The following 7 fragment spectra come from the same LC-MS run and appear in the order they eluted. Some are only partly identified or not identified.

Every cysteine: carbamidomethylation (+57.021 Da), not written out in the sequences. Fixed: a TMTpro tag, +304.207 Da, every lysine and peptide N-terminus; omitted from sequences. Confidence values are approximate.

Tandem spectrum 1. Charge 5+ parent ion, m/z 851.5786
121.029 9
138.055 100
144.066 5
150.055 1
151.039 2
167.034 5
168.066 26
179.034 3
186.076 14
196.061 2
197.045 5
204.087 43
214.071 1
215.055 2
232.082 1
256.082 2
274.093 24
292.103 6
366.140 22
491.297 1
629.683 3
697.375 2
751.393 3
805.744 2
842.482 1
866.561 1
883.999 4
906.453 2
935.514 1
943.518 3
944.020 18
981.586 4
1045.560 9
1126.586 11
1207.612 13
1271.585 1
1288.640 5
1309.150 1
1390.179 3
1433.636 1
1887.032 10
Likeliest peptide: KEDALN[Glycan:HexNAc5Hex6NeuAc2]ETR
Probability correct: 90%
Backbone bonds with an ion: 2 of 8
Peak labels:
mz,ion
138.055,ox HexNAc fragment
144.066,ox HexNAc fragment
168.066,ox HexNAc-2H2O
186.076,ox HexNAc-H2O
204.087,ox HexNAc
274.093,ox NeuAc-H2O
292.103,ox NeuAc
366.140,ox HexHexNAc
491.297,b3^2+
629.683,Y1^3+
697.375,Y2^3+
751.393,Y3^3+
842.482,Y0^2+
866.561,b2
944.020,Y1^2+
981.586,b3
1045.560,Y2^2+
1126.586,Y3^2+
1207.612,Y4^2+
1288.640,Y5^2+
1887.032,Y1

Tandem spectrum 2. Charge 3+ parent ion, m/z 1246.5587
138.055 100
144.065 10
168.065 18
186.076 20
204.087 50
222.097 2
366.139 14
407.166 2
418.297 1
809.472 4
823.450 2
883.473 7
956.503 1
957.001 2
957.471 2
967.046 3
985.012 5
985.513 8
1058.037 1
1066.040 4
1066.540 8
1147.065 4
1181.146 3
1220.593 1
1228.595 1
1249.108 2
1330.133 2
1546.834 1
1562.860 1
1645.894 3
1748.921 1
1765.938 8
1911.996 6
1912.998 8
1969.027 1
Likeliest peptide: LYLDHNN[Glycan:HexNAc6Hex5Fuc1]LTR
Probability correct: 90%
Backbone bonds with an ion: 2 of 9
Peak labels:
mz,ion
138.055,ox HexNAc fragment
144.065,ox HexNAc fragment
168.065,ox HexNAc-2H2O
186.076,ox HexNAc-H2O
204.087,ox HexNAc
366.139,ox HexHexNAc
418.297,b1
809.472,b4
883.473,Y1^2+
956.503,Y1+Fuc^2+
957.001,Y1+Fuc^2+ M+1
985.012,Y2^2+
985.513,Y2^2+ M+1
1058.037,Y2+Fuc^2+
1066.040,Y3^2+
1066.540,Y3^2+ M+1
1147.065,Y4^2+
1562.860,Y0
1765.938,Y1
1911.996,Y1+Fuc
1912.998,Y1+Fuc M+1
1969.027,Y2

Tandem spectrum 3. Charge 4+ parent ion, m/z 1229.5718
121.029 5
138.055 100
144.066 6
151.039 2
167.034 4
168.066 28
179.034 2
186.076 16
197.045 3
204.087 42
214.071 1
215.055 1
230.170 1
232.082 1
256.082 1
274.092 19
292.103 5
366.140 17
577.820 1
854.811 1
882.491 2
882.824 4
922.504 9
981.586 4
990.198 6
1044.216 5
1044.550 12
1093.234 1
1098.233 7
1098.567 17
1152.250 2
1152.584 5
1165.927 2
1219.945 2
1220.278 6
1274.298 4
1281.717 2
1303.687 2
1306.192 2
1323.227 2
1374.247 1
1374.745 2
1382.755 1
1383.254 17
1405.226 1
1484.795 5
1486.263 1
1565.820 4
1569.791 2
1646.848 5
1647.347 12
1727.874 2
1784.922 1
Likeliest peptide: not identified

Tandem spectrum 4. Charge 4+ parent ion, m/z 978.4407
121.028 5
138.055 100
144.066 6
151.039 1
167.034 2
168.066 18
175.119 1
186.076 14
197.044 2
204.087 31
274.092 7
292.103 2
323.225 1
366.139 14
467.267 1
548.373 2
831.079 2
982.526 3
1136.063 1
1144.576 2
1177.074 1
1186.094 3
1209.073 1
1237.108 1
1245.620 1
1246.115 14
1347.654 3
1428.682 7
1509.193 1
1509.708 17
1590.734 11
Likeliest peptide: no peptide assigned

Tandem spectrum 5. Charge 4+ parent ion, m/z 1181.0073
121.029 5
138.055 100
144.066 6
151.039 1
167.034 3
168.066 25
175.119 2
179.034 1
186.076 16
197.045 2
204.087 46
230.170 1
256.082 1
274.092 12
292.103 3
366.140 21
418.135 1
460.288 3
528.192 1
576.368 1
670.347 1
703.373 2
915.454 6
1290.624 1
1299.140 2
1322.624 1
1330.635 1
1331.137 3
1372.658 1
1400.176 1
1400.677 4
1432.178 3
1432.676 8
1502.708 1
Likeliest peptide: none found

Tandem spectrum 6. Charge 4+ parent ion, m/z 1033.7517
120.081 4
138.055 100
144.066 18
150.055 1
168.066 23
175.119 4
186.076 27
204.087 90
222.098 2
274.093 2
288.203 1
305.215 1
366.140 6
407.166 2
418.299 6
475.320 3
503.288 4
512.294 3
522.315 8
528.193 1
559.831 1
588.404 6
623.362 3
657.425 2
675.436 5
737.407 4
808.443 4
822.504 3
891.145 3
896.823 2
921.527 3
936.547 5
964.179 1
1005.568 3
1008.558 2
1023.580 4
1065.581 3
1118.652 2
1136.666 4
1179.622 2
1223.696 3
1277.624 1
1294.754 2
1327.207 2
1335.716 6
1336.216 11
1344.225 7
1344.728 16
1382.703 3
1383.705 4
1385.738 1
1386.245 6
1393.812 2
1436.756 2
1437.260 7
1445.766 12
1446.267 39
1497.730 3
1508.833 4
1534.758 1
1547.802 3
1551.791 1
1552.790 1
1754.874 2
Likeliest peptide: LGLSFNSISAVDNGSLANTPHLR, glycosylated (about 1445 Da of glycan, composition uncertain)
Probability correct: 90%
Peak labels:
mz,ion
120.081,F immonium
138.055,ox HexNAc fragment
144.066,ox HexNAc fragment
168.066,ox HexNAc-2H2O
175.119,y1
186.076,ox HexNAc-H2O
204.087,ox HexNAc
288.203,y2
305.215,whole tag
366.140,ox HexHexNAc
418.299,b1
475.320,b2
522.315,y4
528.193,ox Hex2HexNAc
588.404,b3
623.362,y5
657.425,b4-H2O
675.436,b4
737.407,y6
808.443,y7
822.504,b5
921.527,y8
936.547,b6
964.179,Y1^3+
1005.568,b7-H2O
1008.558,y9
1023.580,b7
1065.581,y10
1118.652,b8-H2O
1136.666,b8
1179.622,y11
1223.696,b9
1277.624,y12-NH3
1344.225,Y0^2+
1344.728,Y0^2+ M+1
1393.812,b11
1445.766,Y1^2+
1446.267,Y1^2+ M+1
1508.833,b12
1534.758,y15-NH3
1551.791,y15
1552.790,y15 M+1

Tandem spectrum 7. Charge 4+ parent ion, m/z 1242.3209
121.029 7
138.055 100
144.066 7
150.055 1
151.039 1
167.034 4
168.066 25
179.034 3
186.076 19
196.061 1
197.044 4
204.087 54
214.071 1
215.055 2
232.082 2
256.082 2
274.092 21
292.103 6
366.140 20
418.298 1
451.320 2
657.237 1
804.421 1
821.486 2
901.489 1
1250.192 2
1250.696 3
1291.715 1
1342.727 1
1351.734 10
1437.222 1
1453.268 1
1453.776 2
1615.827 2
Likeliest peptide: unassigned

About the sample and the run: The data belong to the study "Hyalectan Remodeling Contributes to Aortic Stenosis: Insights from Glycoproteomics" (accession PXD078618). The sample was prepared from Homo sapiens. Guanidine HCl extracts of valve leaflets; reduction, alkylation, trypsin/LysC digestion, C18 cleanup, TMTpro 16plex labelling, HILIC-Z glycopeptide enrichment into 16 fractions; nanoLC C18 on Orbitrap Ascend with HCD-alt-EThcD. Recorded for this sample: material: aortic valve leaflet; extract: guanidine HCl extract, glycopeptide enriched (HILIC-Z); multiplexed groups: control valve, noncalcified and calcified regions of diseased valve, pooled reference. Digestion: trypsin. The fragmentation method was HCD, and the measurements were made on Orbitrap Ascend.